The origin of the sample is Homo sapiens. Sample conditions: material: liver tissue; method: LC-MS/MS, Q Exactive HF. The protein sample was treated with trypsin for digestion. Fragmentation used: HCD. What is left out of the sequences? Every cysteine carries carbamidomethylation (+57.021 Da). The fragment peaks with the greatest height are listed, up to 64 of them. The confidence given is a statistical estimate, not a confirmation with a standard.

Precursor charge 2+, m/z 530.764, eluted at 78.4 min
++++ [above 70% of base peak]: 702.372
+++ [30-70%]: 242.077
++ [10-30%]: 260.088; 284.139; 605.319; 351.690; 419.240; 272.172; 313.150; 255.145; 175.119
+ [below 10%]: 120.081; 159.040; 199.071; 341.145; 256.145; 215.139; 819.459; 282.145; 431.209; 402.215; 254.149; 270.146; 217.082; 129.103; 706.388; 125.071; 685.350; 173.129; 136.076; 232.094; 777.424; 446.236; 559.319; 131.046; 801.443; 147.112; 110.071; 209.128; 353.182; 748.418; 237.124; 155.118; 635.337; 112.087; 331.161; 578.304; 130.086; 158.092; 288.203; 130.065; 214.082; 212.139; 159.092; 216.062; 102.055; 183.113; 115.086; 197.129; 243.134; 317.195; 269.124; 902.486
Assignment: [Carbamyl]-DTVPWFPR (very high)
Intensity explained: 72%
Backbone bonds with an ion: 7 of 7
Observed mass: 1059.513 Da
Order not fixed by the main ion series: none
Marked peaks: 702.372 (y5), 242.077 (b2-H2O), 260.088 (b2), 284.139 (internal-PW), 605.319 (y4), 351.690 (y5^2+), 419.240 (y3), 272.172 (y2), 255.145 (y2-NH3), 175.119 (y1), 120.081 (F immonium), 159.040 (b1), 341.145 (b3-H2O), 256.145 (internal-PW-CO), 431.209 (internal-PWF), 402.215 (y3-NH3), 685.350 (y5-NH3), 232.094 (a2), 131.046 (a1), 801.443 (y6), 112.087 (R-NH3 immonium), 331.161 (a3), 158.092 (y1-NH3), 159.092 (W immonium), 197.129 (internal-VP), 902.486 (y7)